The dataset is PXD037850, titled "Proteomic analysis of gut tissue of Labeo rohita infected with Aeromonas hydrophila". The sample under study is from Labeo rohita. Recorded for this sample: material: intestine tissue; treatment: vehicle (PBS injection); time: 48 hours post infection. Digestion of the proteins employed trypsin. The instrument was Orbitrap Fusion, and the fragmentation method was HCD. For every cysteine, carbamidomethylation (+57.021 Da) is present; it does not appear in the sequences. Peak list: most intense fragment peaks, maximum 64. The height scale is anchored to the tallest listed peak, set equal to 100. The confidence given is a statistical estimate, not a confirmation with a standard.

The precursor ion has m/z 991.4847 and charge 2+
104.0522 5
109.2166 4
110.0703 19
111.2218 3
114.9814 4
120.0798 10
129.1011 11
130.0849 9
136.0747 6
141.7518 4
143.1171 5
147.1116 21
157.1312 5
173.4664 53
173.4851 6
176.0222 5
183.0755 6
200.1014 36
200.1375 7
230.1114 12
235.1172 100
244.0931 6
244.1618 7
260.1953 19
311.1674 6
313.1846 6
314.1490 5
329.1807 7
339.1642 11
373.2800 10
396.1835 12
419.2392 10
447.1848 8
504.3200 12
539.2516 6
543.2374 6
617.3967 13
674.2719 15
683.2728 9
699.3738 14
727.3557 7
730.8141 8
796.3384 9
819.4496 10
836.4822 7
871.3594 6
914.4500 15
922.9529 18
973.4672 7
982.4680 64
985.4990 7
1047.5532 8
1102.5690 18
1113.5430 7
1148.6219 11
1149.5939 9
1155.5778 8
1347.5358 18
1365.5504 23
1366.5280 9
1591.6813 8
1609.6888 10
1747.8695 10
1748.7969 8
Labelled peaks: 235.1172 = b2, 982.4680 = precursor-H2O 2+, 1365.5504 = b12, 147.1116 = y1, 110.0703 = imm. H, 260.1953 = y2, 922.9529 = y16 2+, 1347.5358 = b12-H2O, 674.2719 = b12-H2O 2+, 914.4500 = y16-NH3 2+, 617.3967 = y5, 504.3200 = y4, 129.1011 = y1-H2O, 1148.6219 = y10, 120.0798 = imm. F, 1747.8695 = y15, 373.2800 = y3, 1609.6888 = b14, 819.4496 = y7, 683.2728 = b12 2+, 130.0849 = y1-NH3, 796.3384 = b14-H2O 2+, 447.1848 = PSFD internal, 1047.5532 = y9, 730.8141 = b13-H2O 2+, 1591.6813 = b14-H2O, 136.0747 = imm. Y, 104.0522 = imm. M
Putative peptide: HPSFDSYTLDSDIMLIK (confidence 0.99)
Calculated monoisotopic mass: 1980.9503 Da | Precursor error: +2.3 ppm | Bonds covered: 10 of 16 | Species: Labeo rohita | Observed mass: 1980.955 Da | Stretches of unproven order: S3-Y7, L9-D10, S11-D12